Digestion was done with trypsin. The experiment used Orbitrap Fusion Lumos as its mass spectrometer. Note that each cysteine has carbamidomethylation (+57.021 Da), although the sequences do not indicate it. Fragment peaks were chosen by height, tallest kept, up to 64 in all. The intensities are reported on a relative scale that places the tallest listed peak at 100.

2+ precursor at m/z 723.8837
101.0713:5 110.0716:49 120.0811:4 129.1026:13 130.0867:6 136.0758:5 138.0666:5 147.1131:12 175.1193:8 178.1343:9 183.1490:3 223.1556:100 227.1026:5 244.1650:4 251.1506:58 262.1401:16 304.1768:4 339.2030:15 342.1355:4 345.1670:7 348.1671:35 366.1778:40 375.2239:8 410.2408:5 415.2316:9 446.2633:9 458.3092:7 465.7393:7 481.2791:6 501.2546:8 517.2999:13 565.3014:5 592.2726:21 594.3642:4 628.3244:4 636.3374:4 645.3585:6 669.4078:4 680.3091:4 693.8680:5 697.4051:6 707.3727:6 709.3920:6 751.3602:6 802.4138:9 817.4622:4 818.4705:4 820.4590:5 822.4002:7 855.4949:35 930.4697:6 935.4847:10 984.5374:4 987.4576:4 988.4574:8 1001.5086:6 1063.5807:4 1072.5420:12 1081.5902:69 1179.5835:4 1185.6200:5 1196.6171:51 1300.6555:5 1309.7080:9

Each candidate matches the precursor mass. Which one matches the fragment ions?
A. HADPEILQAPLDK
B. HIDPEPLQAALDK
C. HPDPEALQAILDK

(B)

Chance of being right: 0.99
Ions assigned: {"Q immonium": 101.0713, "H immonium": 110.0716, "y1-H2O": 129.1026, "y1-NH3": 130.0867, "y1": 147.1131, "a2": 223.1556, "PE internal": 227.1026, "b2": 251.1506, "y2": 262.1401, "PLQ internal": 339.2030, "b6++": 345.1670, "b3-H2O": 348.1671, "b3": 366.1778, "y3": 375.2239, "PLQA internal": 410.2408, "y4": 446.2633, "b8++": 465.7393, "PLQAA internal": 481.2791, "b9++": 501.2546, "y5": 517.2999, "PEPLQ internal": 565.3014, "b5": 592.2726, "PLQAAL internal": 594.3642, "PEPLQA internal": 636.3374, "y6": 645.3585, "b7": 802.4138, "y8": 855.4949, "b8": 930.4697, "y9": 984.5374, "b9": 1001.5086, "y10-H2O": 1063.5807, "b10": 1072.5420, "y10": 1081.5902, "y11-NH3": 1179.5835, "b11": 1185.6200, "y11": 1196.6171, "b12": 1300.6555, "y12": 1309.7080}